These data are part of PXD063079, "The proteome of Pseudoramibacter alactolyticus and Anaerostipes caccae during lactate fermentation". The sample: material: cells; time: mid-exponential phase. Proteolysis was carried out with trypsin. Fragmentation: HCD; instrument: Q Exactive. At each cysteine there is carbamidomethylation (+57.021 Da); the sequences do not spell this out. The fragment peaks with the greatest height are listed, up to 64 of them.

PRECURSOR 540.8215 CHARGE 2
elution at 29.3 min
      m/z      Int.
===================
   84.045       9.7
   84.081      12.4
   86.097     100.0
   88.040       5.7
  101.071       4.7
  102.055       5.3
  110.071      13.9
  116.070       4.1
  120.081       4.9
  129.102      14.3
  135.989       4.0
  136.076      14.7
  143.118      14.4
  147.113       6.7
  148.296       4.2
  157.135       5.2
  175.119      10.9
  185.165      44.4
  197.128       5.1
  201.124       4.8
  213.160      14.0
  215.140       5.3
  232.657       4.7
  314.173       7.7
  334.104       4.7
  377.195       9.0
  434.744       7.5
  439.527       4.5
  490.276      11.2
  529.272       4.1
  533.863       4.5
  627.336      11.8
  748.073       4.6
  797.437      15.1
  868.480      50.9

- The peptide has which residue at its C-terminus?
  R, arginine.

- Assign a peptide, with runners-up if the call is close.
  VIAGLHIAMR
Assignment confidence: secure

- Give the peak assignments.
  m/z 175.119: y1 +R
m/z 377.195: y3 +AM
m/z 490.276: y4 +I
m/z 627.336: y5 +H
m/z 314.173: y5++
m/z 797.437: y7 +GL
m/z 868.480: y8 +A
m/z 434.744: y8++
m/z 213.160: b2 +VI
m/z 185.165: a2
m/z 86.097: immonium L/I
m/z 110.071: immonium H

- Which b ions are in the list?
  b2.

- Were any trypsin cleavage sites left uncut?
  None were missed.

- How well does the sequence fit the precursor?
  The expected m/z is 540.8210, making the error +1.0 ppm.